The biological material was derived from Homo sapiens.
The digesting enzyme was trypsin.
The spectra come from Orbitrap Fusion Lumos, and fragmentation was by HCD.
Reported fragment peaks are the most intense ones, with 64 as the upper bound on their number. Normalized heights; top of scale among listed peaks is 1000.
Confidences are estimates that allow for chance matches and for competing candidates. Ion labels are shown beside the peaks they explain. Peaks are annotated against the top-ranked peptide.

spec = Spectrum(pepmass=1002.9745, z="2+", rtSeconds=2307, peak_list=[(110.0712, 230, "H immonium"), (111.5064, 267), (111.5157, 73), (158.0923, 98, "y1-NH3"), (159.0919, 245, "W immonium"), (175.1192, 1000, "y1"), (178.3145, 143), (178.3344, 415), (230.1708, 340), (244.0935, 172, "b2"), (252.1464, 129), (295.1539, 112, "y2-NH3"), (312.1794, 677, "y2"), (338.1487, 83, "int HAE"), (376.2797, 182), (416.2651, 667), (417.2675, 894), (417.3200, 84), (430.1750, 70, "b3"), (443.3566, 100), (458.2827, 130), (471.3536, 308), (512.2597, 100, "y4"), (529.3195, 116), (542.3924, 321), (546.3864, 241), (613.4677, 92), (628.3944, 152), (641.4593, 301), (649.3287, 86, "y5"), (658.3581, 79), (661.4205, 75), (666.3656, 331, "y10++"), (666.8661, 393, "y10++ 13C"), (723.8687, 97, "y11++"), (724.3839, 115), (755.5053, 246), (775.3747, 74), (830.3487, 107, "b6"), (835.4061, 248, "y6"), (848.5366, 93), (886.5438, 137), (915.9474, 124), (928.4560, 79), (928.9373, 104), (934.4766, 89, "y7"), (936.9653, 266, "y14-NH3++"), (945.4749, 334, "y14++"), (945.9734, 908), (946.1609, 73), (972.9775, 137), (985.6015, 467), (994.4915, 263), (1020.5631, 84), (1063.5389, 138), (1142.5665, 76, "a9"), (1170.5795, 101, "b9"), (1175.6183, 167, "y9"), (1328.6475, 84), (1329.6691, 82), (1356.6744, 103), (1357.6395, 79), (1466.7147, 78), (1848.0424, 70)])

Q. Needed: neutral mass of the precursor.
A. It comes to 2003.934 Da, via (m/z − 1.00728) × 2.

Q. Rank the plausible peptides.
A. {"DQWEDRIQVWHAEHR": "99%"}

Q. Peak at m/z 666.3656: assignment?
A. For m/z 666.3656, the assignment is y10++: the last 10 residues (RIQVWHAEHR), charge 2+.

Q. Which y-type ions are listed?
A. y1, y2, y4, y5, y6, y7, y9, y10, y11 and y14.

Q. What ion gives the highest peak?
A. m/z 175.1192 is identified as y1, representing the last residue (R), charge 1+.

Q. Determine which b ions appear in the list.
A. b2, b3, b6 and b9.